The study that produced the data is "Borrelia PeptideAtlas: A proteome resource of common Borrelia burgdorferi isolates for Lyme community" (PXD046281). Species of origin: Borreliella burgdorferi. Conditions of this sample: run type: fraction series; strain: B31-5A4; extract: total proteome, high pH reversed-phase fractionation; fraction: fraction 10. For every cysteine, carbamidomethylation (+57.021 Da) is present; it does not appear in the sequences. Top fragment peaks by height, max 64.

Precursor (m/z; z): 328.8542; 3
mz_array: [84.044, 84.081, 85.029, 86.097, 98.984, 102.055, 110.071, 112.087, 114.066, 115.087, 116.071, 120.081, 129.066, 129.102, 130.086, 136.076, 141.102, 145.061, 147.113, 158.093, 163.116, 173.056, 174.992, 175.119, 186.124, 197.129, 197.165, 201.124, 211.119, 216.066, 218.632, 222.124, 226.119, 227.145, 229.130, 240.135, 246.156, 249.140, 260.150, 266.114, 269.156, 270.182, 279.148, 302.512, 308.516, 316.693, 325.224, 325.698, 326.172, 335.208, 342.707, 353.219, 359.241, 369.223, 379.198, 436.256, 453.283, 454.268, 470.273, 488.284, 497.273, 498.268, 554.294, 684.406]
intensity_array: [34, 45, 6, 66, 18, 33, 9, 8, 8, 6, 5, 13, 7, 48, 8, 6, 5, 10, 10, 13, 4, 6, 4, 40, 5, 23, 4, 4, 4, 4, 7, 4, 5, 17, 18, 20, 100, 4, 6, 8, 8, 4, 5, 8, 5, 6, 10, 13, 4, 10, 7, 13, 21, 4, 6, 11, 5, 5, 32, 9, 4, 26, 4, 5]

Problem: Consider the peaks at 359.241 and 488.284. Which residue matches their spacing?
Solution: That is a gap of 129.043, so it matches glutamate (E) (residue mass 129.043).

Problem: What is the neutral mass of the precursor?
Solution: M = (m/z − 1.00728) × 3 = 983.541 Da.

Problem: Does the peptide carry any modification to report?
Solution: Yes. Mods: acetylation on the N-terminus.

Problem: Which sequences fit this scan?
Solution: [Acetyl]-RLGGAEIAR (90%)

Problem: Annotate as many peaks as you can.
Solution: y2+ (246.156) | imm L/I (86.097) | y1+ (175.119) | imm E-H2O (84.044) | imm E (102.055) | y4-H2O+ (470.273) | y3+ (359.241) | y2-NH3+ (229.130) | y1-NH3+ (158.093) | y4+ (488.284) | imm R-NH3 (112.087) | b3+ (369.223)

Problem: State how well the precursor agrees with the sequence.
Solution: Theoretical m/z 328.8577; mass error -10.6 ppm.

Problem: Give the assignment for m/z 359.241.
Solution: m/z: 359.241 | Ion: y3+ | Description: the last 3 residues (IAR), charge 1+